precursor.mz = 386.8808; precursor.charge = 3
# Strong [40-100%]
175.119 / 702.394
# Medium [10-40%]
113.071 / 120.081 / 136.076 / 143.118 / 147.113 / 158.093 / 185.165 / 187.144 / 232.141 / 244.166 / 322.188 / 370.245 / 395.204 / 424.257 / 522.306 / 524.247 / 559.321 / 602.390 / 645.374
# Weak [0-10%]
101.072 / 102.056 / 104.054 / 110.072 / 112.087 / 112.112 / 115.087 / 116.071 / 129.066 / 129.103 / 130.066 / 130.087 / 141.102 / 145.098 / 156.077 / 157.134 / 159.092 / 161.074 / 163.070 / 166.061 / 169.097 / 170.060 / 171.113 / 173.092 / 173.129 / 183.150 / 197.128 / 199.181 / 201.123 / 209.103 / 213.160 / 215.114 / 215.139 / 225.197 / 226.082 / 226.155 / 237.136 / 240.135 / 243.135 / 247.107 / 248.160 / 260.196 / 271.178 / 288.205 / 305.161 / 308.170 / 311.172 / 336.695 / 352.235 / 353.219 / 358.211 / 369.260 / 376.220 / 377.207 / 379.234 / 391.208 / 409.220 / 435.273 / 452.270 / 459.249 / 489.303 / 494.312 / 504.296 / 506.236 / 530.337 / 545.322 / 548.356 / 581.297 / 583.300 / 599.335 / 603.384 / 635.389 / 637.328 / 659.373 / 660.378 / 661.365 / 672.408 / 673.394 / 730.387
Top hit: VHATLLEYGR (prob. 0.99)
PTMs: none | Intensity explained: 32% | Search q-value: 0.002 | Precursor neutral mass: 1157.621 Da | Residues whose order the peaks leave open: V1-H2
Explained peaks:
102.056,E immonium
110.072,H immonium
112.087,R-NH3 immonium
136.076,Y immonium
158.093,y1-NH3
175.119,y1
215.114,y2-NH3
232.141,y2
237.136,b2
308.170,b3
391.208,b4-H2O
395.204,y3
409.220,b4
494.312,a5
504.296,b5-H2O
506.236,y4-H2O
522.306,b5
524.247,y4
635.389,b6
637.328,y5

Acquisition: Recorded for this sample: organism: Gallus gallus; fraction: high-pH fraction 7. The digesting enzyme was trypsin. Instrument: Q Exactive; fragmentation: HCD.